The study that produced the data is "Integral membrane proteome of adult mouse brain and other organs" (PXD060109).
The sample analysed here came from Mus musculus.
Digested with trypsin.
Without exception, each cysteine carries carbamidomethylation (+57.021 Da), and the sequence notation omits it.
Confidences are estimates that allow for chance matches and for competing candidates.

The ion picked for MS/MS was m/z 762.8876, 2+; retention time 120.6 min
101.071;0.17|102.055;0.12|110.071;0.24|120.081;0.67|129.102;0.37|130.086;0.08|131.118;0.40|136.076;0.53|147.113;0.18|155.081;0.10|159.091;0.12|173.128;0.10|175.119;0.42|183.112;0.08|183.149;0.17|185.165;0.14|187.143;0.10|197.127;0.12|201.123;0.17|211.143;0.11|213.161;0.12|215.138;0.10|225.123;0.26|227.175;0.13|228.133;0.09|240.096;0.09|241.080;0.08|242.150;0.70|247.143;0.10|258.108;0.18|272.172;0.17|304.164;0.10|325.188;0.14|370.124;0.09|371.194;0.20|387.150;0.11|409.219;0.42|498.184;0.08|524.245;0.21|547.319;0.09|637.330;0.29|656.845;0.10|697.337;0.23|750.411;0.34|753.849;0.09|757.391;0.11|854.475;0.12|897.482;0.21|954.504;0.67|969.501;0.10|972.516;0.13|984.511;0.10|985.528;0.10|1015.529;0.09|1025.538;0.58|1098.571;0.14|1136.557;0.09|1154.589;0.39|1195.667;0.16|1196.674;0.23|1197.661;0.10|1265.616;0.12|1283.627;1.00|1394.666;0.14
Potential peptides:
- IQEEAGFLIDSFR (confidence 0.99)
Theoretical neutral mass: 1523.7620 Da
Intensity explained: 57%
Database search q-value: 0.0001
Precursor neutral mass: 1523.761 Da
Residues whose order the peaks leave open: I1-Q2, S11-F12
Fragment annotation: y11 = 1283.63, b2 = 242.15, y8 = 954.50, immonium F = 120.08, y9 = 1025.54, y3 = 409.22, y1 = 175.12, y10 = 1154.59, y6 = 750.41, y5 = 637.33, b2-17 = 225.12, y12-18^2 = 697.34, y7 = 897.48, y4 = 524.25, b3 = 371.19, internal QE = 258.11, immonium Q = 101.07, y12-17 = 1394.67, internal LI = 227.18, immonium E = 102.06, y11-18 = 1265.62, internal QEE = 387.15, b9-17 = 984.51, internal QE-18 = 240.10